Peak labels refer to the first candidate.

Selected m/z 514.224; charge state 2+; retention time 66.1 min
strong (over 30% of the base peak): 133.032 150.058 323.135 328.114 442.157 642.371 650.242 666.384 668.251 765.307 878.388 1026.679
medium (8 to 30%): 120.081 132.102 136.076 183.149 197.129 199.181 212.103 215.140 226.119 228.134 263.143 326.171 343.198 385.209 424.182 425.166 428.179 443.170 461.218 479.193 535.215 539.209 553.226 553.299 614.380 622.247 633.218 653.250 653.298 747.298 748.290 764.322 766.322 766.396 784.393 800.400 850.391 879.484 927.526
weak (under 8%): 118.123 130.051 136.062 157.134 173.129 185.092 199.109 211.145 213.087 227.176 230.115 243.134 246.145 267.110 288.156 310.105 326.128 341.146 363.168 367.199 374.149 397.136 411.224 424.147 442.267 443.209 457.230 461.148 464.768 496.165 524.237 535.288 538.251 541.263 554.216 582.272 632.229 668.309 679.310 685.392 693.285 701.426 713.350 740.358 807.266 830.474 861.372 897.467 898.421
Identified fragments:
150.058,y1
199.109,a2
263.143,y2
323.135,b3-H2O
326.171,internal DPL
328.114,internal PDD
341.146,b3
424.182,internal PNPD
425.166,internal PDDP
442.157,internal NPDD
535.215,b5-H2O
538.251,internal PDDPL
539.209,internal PNPDD
553.226,b5
650.242,b6-H2O
668.251,b6
747.298,b7-H2O
765.307,b7
850.391,a8
878.388,b8
Call: EPNPDDPLM (prob. 99%)
Mods: none | Monoisotopic mass: 1026.4328 Da | Explained intensity: 43% | Organism: Homo sapiens | Observed mass: 1026.433 Da

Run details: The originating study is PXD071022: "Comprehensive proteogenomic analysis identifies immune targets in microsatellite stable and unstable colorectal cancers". The analysed material came from Homo sapiens. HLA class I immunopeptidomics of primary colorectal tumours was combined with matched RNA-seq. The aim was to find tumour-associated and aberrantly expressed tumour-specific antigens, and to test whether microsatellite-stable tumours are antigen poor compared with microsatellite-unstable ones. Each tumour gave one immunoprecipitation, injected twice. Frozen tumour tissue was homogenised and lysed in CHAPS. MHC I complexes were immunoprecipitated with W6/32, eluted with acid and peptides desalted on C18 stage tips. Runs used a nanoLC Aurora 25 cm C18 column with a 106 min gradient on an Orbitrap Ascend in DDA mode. Recorded for this sample: material: primary tumor tissue (rectum); clinical group: rectum adenocarcinoma; extract: HLA class I peptides (W6/32 immunoprecipitation). The peptides were analyzed without enzymatic digestion. Instrument = Orbitrap Ascend.